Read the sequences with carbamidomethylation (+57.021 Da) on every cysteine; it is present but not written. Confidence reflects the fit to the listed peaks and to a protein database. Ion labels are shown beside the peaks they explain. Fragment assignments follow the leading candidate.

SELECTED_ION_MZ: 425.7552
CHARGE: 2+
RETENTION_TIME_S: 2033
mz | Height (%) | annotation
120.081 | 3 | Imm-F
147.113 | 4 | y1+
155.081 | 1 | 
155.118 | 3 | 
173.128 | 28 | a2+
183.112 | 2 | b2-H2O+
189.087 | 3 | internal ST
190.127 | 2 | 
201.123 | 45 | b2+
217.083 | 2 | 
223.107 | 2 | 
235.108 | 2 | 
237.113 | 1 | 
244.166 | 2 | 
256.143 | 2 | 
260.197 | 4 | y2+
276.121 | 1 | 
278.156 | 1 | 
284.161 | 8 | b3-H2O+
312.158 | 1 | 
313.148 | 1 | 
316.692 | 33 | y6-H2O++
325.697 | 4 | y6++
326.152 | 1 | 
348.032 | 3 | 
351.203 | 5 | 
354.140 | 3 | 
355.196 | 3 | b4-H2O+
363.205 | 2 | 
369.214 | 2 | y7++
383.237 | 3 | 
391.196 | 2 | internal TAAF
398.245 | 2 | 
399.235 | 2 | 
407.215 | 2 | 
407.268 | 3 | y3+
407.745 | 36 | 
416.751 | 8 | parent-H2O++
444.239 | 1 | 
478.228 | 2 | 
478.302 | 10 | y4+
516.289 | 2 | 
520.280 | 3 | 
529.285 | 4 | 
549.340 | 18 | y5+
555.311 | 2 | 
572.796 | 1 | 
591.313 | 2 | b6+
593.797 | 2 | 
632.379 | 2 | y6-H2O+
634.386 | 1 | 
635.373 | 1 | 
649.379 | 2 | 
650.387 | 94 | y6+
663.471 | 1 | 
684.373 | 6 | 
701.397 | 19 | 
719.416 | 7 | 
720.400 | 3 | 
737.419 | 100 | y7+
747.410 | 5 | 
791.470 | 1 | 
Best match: ISTAAFIK (firm)
Neutral mass: 849.496 Da; Residues the ladder does not order: none

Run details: Experimental condition: run type: standard. How were the ions fragmented? By HCD. Source: synthetic peptides.